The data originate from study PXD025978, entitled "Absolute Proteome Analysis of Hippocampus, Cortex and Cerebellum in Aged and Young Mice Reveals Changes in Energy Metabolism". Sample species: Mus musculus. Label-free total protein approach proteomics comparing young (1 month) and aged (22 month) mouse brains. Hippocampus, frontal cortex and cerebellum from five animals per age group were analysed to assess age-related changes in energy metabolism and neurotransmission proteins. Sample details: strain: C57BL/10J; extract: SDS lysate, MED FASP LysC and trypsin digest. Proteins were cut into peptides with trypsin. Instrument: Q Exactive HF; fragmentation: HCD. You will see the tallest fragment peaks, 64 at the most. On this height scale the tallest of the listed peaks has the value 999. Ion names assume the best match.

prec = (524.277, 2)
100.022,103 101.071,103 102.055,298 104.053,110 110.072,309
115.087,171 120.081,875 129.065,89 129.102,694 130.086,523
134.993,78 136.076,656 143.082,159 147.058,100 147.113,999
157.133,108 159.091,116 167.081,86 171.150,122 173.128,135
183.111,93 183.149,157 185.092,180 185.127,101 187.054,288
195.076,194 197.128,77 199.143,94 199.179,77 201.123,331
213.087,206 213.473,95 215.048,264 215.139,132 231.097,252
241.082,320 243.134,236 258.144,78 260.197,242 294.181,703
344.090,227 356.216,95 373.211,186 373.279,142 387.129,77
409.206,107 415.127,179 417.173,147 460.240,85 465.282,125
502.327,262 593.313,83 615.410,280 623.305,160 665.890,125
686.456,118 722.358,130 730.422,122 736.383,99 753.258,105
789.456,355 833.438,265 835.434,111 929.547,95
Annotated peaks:
102.055 → a1
129.102 → y1-18
130.086 → y1-17
147.113 → y1
231.097 → a2
241.082 → b2-18
260.197 → y2
344.090 → b3-18
356.216 → internal LEI
373.279 → y3
415.127 → b4-18
502.327 → y4
615.410 → y5
686.456 → y6
789.456 → y7
Candidates:
- EECALEIIK (good, 90%)
Modified residues: none
Calculated monoisotopic mass: 1046.5318 Da
Cleavages seen: 7 of 8
Measured neutral mass: 1046.539 Da
Order taken from the database: none